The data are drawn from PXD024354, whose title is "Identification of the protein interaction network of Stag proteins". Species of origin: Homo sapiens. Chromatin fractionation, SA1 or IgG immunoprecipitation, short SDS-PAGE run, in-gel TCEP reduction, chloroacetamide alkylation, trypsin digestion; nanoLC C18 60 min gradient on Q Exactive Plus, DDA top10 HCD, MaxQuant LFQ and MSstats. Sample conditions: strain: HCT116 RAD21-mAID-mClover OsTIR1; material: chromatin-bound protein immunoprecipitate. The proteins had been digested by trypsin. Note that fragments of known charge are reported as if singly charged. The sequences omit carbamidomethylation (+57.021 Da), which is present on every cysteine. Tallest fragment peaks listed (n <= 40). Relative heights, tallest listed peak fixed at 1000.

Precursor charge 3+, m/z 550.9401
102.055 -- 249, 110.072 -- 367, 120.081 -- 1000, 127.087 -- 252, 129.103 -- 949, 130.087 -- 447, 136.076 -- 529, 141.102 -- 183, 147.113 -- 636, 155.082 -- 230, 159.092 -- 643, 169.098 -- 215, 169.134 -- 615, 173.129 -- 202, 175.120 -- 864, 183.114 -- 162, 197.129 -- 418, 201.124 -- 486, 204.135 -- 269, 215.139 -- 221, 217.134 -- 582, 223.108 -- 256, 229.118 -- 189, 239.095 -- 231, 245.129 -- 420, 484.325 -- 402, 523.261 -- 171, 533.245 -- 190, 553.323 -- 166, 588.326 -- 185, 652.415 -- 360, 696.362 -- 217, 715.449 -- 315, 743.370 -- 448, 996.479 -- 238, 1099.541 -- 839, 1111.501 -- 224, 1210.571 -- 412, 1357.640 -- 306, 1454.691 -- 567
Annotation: 147.113 is y(1) +K, 204.135 is y(2) +G, 996.479 is y(9), 1111.501 is y(10) +D, 1210.571 is y(11) +V, 1357.640 is y(12) +F, 1454.691 is y(13) +P, 197.129 is b(2) +VP, 129.103 is y(1)-H2O, 130.087 is y(1)-NH3, 169.134 is a(2), 120.081 is F immonium
Peptide candidates:
#1 VPPFVDLNVNSNEGK with a sodium ion in place of a proton (+21.982 Da) (unlocalised) - 90%
Measured neutral mass: 1649.798 Da